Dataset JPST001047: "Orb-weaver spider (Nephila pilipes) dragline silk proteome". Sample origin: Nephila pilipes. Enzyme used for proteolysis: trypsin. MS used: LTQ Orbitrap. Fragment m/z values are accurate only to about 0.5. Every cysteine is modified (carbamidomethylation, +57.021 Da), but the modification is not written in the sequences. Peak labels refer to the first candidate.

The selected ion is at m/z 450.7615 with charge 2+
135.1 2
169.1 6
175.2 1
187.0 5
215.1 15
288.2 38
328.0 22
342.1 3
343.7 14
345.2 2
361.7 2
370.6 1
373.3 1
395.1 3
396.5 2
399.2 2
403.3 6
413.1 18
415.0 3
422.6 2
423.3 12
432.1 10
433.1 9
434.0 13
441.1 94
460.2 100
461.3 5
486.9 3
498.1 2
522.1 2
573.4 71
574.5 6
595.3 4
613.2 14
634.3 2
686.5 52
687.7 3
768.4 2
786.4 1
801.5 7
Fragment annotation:
y1 +R	175.2
y2 +L	288.2
y3 +D	403.3
y4 +G	460.2
y5 +L	573.4
y6 +I	686.5
y6 2+	343.7
y7 +D	801.5
b2 +VD	215.1
b3 +I	328.0
b5 +LG	498.1
b6 +D	613.2
b4-H2O	423.3
b6-H2O	595.3
a2	187.0
y4 M+1	461.3
y5 M+1	574.5
y6 M+1	687.7
Top hit: VDILGDLR, probability 0.99
Elemental formula: C39H69N11O13; Explained intensity: 67%; Bond coverage: 7 of 7; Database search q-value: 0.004; Source protein: Uncharacterized protein (NPIL_72661, A0A8X6MMH5); Neutral mass: 899.508 Da